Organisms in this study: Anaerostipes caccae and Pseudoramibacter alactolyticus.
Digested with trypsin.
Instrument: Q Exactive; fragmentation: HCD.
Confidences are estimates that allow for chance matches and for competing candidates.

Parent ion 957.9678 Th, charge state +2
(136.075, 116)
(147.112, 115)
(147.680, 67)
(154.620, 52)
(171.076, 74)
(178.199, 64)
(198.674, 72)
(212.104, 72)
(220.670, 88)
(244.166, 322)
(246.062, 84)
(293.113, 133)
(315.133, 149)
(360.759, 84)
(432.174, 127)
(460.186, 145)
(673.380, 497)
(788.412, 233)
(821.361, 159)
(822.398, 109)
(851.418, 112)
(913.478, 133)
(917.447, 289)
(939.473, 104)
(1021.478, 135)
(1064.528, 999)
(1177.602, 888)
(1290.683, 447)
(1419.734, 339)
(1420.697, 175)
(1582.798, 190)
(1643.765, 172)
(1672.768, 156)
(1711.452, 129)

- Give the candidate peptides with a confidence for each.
  GSSTYELIFEDC(cam)RIPK
P(correct): 99%
Other possibilities: none

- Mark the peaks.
  imm(Y) = 136.075 | y1 = 147.112 | y2 = 244.166 | internal YE = 293.113 | b4-H2O = 315.133 | y5 = 673.380 | y6 = 788.412 | b8 = 851.418 | y7 = 917.447 | y8 = 1064.528 | y9 = 1177.602 | y10 = 1290.683 | y11 = 1419.734 | y12 = 1582.798

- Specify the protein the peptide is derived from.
  Acyl-CoA dehydrogenase, C-terminal domain protein (ANACAC_00253, B0M9N1, Anaerostipes caccae), residues 210 to 225.